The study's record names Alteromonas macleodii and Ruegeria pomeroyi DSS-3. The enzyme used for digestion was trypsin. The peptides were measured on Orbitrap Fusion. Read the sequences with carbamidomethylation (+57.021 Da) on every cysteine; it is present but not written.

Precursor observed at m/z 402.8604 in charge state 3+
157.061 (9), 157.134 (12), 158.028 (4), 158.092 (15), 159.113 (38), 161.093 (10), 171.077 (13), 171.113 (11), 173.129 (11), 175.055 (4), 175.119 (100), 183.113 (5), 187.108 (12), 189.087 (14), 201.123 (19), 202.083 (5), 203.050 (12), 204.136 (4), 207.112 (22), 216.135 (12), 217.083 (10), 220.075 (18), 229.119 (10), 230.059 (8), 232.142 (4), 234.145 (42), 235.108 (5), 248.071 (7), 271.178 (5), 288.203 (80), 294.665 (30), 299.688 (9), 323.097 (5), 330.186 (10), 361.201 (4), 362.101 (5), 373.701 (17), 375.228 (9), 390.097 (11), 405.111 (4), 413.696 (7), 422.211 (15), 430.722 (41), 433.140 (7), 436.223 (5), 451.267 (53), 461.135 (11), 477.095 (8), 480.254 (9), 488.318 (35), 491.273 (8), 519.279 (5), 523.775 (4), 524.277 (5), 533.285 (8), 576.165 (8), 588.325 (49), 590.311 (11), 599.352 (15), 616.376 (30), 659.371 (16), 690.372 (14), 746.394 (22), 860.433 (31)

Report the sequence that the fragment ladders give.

The neutral mass is 1205.559 Da for the 3+ precursor at m/z 402.8604.

Take water plus a proton (19.018) as the start and read the y series from the C-terminus:
y1 175.119: +156.101 = R
y2 288.203: +113.084 = L/I
y3 451.267: +163.064 = Y
y4 588.325: +137.058 = H
y5 659.371: +71.046 = A
y6 746.394: +87.023 = S
y7 860.433: +114.039 = N
Between the last y ion and the whole peptide (MH+): 346.13 = unidentified residues

So far the sequence reads [346.13]NSAHYLR, with masses in place of the unread parts. Leu and Ile weigh the same, so both are written L.

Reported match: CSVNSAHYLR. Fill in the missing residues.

- C(+57.02)SV: calculated 346.131, observed 346.13
Its calculated mass is 1205.561 Da, and the precursor gives 1205.559.

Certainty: confident
Peaks accounted for: y_1+ (175.119), y_2+ (288.203), y_3+ (451.267), y_4+ (588.325), y_4++ (294.665), y_5+ (659.371), y_5++ (330.186), y_6+ (746.394), y_6++ (373.701), y_7+ (860.433), y_7++ (430.722), y_8++ (480.254), y_9++ (523.775), b_2+ (248.071), y_1-NH3+ (158.092), y_2-NH3+ (271.178), y_7-NH3++ (422.211), b_2-H2O+ (230.059), a_2+ (220.075), int(SV-CO) (159.113), int(SV) (187.108), int(NS) (202.083), y_9++ isotope (524.277)